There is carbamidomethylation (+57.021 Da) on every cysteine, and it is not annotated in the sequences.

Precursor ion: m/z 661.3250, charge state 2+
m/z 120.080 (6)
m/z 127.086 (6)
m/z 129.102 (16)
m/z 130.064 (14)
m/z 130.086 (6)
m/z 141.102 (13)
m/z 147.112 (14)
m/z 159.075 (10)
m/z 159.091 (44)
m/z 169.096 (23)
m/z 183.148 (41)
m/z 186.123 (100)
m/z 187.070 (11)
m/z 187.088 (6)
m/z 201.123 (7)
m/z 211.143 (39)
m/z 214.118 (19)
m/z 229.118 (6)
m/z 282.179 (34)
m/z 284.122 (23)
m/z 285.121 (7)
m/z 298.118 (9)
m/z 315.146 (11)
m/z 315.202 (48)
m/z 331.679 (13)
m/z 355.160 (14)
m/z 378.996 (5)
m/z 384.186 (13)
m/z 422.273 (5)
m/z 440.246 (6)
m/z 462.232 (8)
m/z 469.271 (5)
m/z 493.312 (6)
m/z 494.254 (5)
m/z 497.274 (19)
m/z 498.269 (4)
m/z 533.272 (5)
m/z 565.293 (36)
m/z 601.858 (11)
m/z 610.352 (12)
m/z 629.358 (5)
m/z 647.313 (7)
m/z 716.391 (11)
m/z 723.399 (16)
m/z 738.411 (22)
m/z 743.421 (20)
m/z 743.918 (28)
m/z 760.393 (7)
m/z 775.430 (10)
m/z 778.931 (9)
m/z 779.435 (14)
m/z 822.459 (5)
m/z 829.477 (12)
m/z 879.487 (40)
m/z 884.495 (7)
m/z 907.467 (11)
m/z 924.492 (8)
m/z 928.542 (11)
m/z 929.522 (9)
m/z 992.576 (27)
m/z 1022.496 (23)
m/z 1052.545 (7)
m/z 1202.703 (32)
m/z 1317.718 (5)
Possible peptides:
1. DAIDFINAWEK - 90%
Modified residues: none
Molecular formula: C61H88N14O19
Mass error: +0.3 ppm
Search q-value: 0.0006
Protein match: XPC (Xeroderma Pigmentosum group C) DNA repair gene homolog (xpc-1, Q9N4C3)
Residues: 1011-1021
Protein's organism: Caenorhabditis elegans
Residues whose order the peaks leave open: D1-A2, W9-E10
Marked peaks: 159.091 is immonium W | 1022.496 is y8 | 129.102 is y1-H2O | 147.112 is y1 | 907.467 is y7 | 187.070 is b2 | 159.075 is a2 | 462.232 is y3 | 647.313 is y5 | 760.393 is y6 | 120.080 is immonium F | 130.086 is y1-NH3 | 533.272 is y4

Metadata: Source species: Caenorhabditis elegans. Sample details: material: embryos; treatment: heat stress (26 °C); extract: GFP-Trap immunoprecipitation. Proteins were cut into peptides with trypsin. MS instrument: Orbitrap Exploris 480 | fragmentation: HCD.